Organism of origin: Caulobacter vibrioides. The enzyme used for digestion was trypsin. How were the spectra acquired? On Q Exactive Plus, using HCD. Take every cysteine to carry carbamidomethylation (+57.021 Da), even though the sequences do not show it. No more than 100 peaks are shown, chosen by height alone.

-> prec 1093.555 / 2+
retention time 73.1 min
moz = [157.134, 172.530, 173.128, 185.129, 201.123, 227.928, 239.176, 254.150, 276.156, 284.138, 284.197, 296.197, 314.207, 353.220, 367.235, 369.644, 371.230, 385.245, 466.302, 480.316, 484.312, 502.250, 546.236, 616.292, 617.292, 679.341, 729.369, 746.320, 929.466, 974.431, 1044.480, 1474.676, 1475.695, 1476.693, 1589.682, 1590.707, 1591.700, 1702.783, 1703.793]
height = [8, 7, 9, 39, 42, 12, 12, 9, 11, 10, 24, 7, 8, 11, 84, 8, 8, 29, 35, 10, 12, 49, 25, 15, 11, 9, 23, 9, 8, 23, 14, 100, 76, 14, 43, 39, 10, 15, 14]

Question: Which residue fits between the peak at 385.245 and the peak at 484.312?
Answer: The observed gap, 99.067, agrees with the residue mass of valine (V), 99.068.

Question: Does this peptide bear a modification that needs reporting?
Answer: The answer is no.

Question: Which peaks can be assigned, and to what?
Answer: 276.156 y2 +EK | 502.250 y4 +PE | 616.292 y5 +N | 729.369 y6 +L | 929.466 y8 +EA | 1044.480 y9 +D | 1474.676 y12 +PWF | 1589.682 y13 +D | 1702.783 y14 +I | 185.129 b2 +LA | 284.197 b3 +V | 385.245 b4 +T | 484.312 b5 +V | 367.235 b4-H2O | 466.302 b5-H2O | 157.134 a2 | 173.128 VT-CO internal | 201.123 VT internal | 284.138 PW internal | 296.197 TVI-H2O internal | 314.207 TVI internal | 371.230 AVTV internal | 546.236 DPWF internal | 617.292 y5 iso1 | 1703.793 y14 iso1

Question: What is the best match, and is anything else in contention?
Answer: LAVTVIDPWFDEALNPEEK
Posterior probability: 99%
Alternative assignments: nothing close

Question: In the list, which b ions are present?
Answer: b2, b3, b4 and b5.